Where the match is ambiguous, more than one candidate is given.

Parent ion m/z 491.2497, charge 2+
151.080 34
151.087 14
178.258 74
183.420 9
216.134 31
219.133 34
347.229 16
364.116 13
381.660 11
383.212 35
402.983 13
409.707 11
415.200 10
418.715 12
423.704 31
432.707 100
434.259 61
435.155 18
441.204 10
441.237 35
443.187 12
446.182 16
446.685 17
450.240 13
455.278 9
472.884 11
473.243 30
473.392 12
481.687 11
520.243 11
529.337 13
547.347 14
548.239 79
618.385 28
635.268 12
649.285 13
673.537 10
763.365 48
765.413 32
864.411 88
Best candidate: SEM[+15.9949]AISKTV [0.99]
PTMs: oxidation on M3
Calculated monoisotopic mass: 980.4848 Da
Matched intensity: 63%
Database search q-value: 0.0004
Source protein: Dual specificity protein phosphatase 6 (DUSP6, Q16828)
Protein positions: 12-20
Species: Homo sapiens
Marked peaks:
- SK internal, 216.134
- y2, 219.133
- y3, 347.229
- b3, 364.116
- y7^2+, 383.212
- b8-18^2+, 423.704
- b8^2+, 432.707
- y4, 434.259
- b4, 435.155
- a5, 520.243
- y5-18, 529.337
- y5, 547.347
- b5, 548.239
- y6, 618.385
- b6, 635.268
- b7, 763.365
- y7, 765.413
- b8, 864.411

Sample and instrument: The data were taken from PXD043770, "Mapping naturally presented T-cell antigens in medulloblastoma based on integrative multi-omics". The analysed material came from Homo sapiens. Take into account that no protease digestion was applied to these peptides. Spectra from Orbitrap Fusion Lumos, fragmentation method CID.